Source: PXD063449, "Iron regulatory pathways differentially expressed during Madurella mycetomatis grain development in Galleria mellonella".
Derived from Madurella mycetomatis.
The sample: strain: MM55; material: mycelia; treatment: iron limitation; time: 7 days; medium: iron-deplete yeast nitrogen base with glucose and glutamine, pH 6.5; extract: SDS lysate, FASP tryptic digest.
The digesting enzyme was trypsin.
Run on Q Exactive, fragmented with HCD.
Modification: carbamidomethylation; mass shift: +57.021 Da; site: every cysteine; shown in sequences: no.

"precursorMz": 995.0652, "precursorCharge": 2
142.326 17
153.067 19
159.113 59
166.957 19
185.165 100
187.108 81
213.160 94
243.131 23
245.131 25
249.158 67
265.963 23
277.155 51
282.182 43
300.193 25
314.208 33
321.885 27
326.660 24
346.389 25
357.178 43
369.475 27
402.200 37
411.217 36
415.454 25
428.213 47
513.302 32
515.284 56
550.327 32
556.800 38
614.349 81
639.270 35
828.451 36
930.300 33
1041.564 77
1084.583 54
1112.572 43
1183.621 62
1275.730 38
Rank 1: VITSGGVAAGLDAALYLVSVL
Assignment confidence: 80%
Peak labels: 185.165 = a2+, 213.160 = b2+, 300.193 = y3-H2O+, 314.208 = b3+, 357.178 = int(AGLD), 515.284 = b6+, 614.349 = b7+, 1041.564 = b12+, 1183.621 = b14+